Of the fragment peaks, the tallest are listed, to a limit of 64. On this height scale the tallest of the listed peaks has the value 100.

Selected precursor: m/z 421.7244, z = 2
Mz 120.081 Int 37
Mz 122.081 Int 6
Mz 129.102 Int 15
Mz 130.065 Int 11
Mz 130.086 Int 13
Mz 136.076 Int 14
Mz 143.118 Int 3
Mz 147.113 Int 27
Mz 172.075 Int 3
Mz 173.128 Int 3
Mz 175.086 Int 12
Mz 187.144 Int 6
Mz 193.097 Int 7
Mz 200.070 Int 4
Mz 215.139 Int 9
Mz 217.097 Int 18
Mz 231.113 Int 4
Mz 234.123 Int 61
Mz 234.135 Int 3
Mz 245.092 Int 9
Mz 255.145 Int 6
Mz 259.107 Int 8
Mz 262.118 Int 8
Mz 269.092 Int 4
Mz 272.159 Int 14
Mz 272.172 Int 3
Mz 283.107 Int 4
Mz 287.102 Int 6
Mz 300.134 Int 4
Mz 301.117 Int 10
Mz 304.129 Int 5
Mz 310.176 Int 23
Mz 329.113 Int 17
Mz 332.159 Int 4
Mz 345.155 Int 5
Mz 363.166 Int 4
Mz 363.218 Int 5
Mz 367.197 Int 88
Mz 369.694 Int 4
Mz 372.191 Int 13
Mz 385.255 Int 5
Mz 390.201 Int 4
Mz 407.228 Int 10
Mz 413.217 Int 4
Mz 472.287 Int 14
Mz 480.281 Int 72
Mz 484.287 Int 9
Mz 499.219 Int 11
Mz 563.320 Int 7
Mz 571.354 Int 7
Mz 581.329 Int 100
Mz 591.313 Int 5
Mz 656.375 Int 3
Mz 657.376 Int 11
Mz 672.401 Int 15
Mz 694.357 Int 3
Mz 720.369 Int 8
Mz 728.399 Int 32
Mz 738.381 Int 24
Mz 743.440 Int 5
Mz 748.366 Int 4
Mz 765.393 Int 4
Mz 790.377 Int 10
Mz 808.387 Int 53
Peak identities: 120.081: F immonium | 129.102: y1-H2O | 130.086: y1-NH3 | 136.076: Y immonium | 147.113: y1 | 187.144: int TL-CO | 215.139: int TL | 234.123: a2 | 245.092: b2-NH3 | 262.118: b2 | 272.159: int TLG | 310.176: y2 | 345.155: b3-H2O | 363.166: b3 | 367.197: y3 | 480.281: y4 | 563.320: y5-H2O | 581.329: y5 | 728.399: y6
Peptide: NFTLGYK
Certainty: 99%
Mass error: +1.0 ppm | Explained intensity: 59% | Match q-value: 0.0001 | Protein match: Glycerol-3-phosphate dehydrogenase [NAD(P)+] (gpsA, P64190) | Position in protein: 257-263 | Species: Staphylococcus aureus | Residues whose order the peaks leave open: none

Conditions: Source species: Staphylococcus aureus. Experimental condition: extract: insoluble protein fraction, trypsin digest. The proteins underwent trypsin digestion. What were the spectra measured on? Q Exactive.